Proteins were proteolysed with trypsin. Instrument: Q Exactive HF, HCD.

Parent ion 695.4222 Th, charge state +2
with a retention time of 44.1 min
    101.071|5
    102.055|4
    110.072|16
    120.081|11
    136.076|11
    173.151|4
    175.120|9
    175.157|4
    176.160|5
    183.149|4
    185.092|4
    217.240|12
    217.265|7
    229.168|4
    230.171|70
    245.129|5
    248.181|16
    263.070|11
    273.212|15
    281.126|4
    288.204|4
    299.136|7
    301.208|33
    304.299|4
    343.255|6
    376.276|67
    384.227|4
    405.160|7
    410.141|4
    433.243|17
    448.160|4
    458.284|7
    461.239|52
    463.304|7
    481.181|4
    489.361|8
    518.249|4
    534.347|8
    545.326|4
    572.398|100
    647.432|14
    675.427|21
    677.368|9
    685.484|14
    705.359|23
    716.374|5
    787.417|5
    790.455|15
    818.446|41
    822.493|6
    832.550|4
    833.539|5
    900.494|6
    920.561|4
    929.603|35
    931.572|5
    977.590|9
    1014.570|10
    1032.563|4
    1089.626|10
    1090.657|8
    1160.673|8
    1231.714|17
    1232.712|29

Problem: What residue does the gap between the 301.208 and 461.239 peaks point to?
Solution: Observed difference: 160.031. Matching residue: cysteine (C) with carbamidomethylation. Residue mass: 160.031.

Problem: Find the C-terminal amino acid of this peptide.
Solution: K, that is, lysine.

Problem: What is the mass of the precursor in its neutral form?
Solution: 1388.830 Da, obtained as 2 × (m/z − 1.00728).

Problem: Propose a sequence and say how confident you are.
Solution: [TMT6plex]-AC[Carbamidomethyl]PFLPVK[TMT6plex]
Confidence: 99%

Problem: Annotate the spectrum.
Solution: 572.398 = y3, 230.171 = intact tag, 376.276 = y1, 461.239 = b2, 818.446 = b5, 929.603 = y6, 301.208 = b1, 705.359 = b4, 433.243 = a2, 790.455 = a5, 273.212 = a1, 685.484 = y4, 120.081 = immonium F, 1014.570 = b7, 1089.626 = y7, 677.368 = a4, 405.160 = internal-C[Carbamidomethyl]PF, 245.129 = internal-PF, 545.326 = y7++, 832.550 = y5

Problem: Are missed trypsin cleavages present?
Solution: None present.

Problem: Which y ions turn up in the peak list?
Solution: y1, y3, y4, y5, y6 and y7.

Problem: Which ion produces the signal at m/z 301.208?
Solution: The peak at m/z 301.208 is b1: the first residue (A), charge 1+.